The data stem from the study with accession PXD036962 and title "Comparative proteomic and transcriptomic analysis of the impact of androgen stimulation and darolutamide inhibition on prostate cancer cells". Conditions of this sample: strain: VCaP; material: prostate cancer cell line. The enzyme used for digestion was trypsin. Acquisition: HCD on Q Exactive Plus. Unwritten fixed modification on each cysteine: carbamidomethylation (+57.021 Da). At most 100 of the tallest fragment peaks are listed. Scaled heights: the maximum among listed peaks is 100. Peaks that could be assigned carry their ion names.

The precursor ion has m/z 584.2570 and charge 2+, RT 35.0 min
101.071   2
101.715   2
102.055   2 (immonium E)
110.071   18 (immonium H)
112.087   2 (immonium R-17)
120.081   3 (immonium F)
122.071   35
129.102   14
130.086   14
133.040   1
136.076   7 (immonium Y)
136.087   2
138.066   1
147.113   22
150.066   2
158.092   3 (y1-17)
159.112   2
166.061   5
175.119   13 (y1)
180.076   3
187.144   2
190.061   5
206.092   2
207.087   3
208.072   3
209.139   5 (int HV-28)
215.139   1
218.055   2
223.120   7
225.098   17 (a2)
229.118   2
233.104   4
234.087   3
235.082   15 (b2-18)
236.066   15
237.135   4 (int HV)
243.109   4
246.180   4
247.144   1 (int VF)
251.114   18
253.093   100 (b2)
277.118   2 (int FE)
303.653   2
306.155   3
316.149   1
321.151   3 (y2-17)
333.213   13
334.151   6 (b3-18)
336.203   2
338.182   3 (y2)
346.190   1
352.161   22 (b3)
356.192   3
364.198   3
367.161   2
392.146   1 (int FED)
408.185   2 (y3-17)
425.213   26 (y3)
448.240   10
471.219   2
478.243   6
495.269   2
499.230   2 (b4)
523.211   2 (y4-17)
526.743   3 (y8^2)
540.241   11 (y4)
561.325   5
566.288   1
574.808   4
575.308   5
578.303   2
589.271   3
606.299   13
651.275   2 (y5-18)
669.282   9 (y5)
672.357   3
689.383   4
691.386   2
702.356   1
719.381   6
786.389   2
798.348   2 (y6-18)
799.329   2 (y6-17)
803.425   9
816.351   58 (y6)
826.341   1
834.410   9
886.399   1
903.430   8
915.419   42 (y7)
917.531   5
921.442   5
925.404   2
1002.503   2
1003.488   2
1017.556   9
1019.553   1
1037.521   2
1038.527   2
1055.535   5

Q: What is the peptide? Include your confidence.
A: DHVFEDSYR
Match probability: 99%

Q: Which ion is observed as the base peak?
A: The ion b2 accounts for m/z 253.093: the first 2 residues (DH), charge 1+.

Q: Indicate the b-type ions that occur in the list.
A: b2, b3 and b4.

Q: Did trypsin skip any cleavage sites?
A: None were missed.

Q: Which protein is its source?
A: E3 ubiquitin-protein ligase HUWE1 (HUWE1, Q7Z6Z7), residues 4024 to 4032.